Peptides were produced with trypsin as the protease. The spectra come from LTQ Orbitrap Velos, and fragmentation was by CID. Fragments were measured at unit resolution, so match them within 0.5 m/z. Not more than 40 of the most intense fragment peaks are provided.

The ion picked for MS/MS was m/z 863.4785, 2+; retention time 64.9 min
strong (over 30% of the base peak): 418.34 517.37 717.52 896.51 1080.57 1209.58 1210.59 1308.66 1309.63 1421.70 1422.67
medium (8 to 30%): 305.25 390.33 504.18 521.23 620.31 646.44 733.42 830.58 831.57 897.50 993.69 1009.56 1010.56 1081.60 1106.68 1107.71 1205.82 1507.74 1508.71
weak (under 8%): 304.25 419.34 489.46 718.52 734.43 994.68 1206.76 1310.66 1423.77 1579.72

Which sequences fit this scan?
(itraq8)-LVEALYLVC(cam)GER (99%)

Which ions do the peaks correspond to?
| m/z | ion |
|---|---|
| 304.25 | y2 |
| 521.23 | y4 |
| 620.31 | y5 |
| 733.42 | y6 |
| 896.51 | y7 |
| 1009.56 | y8 |
| 1080.57 | y9 |
| 1209.58 | y10 |
| 1308.66 | y11 |
| 418.34 | b1 |
| 517.37 | b2 |
| 646.44 | b3 |
| 717.52 | b4 |
| 830.58 | b5 |
| 993.69 | b6 |
| 1106.68 | b7 |
| 1205.82 | b8 |
| 504.18 | y4-NH3 |
| 390.33 | a1 |
| 489.46 | a2 |
| 419.34 | b1 M+1 |
| 718.52 | b4 M+1 |
| 734.43 | y6 M+1 |
| 831.57 | b5 M+1 |
| 897.50 | y7 M+1 |
| 994.68 | b6 M+1 |
| 1010.56 | y8 M+1 |
| 1081.60 | y9 M+1 |
| 1107.71 | b7 M+1 |
| 1206.76 | b8 M+1 |
| 1210.59 | y10 M+1 |
| 1309.63 | y11 M+1 |

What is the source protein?
Insulin-1 (Ins1, P01322, Rattus norvegicus), residues 35 to 46; the same sequence is also encoded elsewhere (other genes: 1).

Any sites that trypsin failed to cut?
No missed cleavages.

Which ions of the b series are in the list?
b1, b2, b3, b4, b5, b6, b7 and b8.